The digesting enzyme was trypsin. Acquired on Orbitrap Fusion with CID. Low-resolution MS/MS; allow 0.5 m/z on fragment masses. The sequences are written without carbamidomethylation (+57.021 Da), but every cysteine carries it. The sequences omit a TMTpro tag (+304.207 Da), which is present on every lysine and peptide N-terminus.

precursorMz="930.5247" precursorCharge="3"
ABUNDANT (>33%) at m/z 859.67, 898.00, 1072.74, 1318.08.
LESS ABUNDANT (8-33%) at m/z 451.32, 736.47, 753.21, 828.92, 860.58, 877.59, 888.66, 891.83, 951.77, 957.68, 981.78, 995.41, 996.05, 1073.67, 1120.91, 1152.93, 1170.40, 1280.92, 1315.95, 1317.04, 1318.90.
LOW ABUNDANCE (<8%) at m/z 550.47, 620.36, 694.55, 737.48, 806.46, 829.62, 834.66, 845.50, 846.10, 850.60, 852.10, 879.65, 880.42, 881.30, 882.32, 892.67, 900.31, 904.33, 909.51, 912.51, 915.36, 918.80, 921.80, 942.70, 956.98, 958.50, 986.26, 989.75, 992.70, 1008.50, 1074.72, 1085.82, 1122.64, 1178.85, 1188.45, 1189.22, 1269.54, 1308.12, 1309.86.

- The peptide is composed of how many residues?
  It contains 17 residues.

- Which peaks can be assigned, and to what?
  451.32 y1 +K; 550.47 y2 +V; 888.66 y5 +PLQ; 1072.74 y7 +PS; 753.21 y8^2+ +K; 834.66 y9^2+ +Y; 891.83 y10^2+ +N; 992.70 y12^2+ +AM; 1085.82 y14^2+ +SV; 1178.85 y16^2+ +GE; 620.36 b3 +EGE; 806.46 b5 +SV; 877.59 b6 +A; 1008.50 b7 +M; 1122.64 b8 +N; 859.67 b10^2+ +YK; 951.77 b12^2+ +PS; 1120.91 b15^2+ +PLQ; 1170.40 b16^2+ +V; 1073.67 y7 13C

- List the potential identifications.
  EGESVAMNYKPSPLQVK, 0.99

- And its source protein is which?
  Protein FAM219A (FAM219A, Q8IW50), residues 36 to 52.

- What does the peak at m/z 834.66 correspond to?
  Ion y9^2+ is the peak at m/z 834.66: the last 9 residues (YKPSPLQVK), charge 2+.

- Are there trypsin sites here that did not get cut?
  None present.